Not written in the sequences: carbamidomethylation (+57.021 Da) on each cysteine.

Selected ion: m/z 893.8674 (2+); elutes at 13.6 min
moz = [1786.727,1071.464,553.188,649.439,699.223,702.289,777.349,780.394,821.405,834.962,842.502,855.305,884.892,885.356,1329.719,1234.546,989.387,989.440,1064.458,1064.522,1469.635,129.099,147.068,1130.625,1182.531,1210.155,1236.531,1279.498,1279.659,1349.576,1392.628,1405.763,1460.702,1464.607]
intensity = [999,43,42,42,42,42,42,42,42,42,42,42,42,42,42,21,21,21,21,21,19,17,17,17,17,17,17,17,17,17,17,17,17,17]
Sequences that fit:
* HGENDYYMVTNAGCR, probability 60%
Neutral mass: 1785.720 Da
Assignments: {"b6-NH3": 699.22, "precursor-NH3^2": 885.36, "y9": 1071.46, "y10": 1234.55, "y11": 1349.58, "precursor": 1786.73}

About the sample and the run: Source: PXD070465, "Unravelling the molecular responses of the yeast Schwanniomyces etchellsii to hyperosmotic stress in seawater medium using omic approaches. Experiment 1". Sample details: organism: Schwanniomyces etchellsii; strain: CECT 11406; material: yeast cells. The protein sample was treated with trypsin for digestion. The instrument was TripleTOF 6600+.